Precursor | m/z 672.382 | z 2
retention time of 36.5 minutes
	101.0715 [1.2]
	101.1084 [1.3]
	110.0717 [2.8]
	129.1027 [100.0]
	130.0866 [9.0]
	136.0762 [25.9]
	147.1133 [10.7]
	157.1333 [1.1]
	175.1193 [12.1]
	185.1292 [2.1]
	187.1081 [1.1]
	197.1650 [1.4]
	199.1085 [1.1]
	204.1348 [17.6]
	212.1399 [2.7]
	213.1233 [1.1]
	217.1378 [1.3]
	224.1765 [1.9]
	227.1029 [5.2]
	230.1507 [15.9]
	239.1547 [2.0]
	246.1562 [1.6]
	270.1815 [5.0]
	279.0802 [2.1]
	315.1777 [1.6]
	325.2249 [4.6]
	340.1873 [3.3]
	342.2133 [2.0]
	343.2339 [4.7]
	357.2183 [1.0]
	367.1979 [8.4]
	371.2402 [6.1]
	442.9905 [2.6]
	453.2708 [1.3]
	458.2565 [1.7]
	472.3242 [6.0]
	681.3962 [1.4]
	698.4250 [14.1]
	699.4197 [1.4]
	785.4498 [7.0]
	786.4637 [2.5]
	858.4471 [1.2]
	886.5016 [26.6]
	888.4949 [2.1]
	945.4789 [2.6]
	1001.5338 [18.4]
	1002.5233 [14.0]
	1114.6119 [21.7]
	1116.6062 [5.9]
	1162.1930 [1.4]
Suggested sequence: TKLDTSPEILAR, 99%
Modifications: none | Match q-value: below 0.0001 | Source protein: Peptidase T (pepT, A0A0B7GVF1) | Measured neutral mass: 1342.749 Da | Stretches of unproven order: T1-K2, P7-E8
What each peak is:
- y1, 175.1193
- y2, 246.1562
- y4, 472.3242
- y6, 698.4250
- y7, 785.4498
- y8, 886.5016
- y9, 1001.5338
- y10, 1114.6119
- b2, 230.1507
- b3, 343.2339
- b4, 458.2565
- y3-NH3, 342.2133
- y6-NH3, 681.3962
- b2-H2O, 212.1399
- b2-NH3, 213.1233
- b3-H2O, 325.2249
- int PEI, 340.1873
- int PEIL, 453.2708
- immonium K, 101.1084

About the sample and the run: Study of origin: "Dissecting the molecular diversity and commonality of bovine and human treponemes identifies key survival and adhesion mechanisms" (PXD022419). Sample details: material: cell pellet. The protease here was trypsin. The instrument in this experiment was Q Exactive.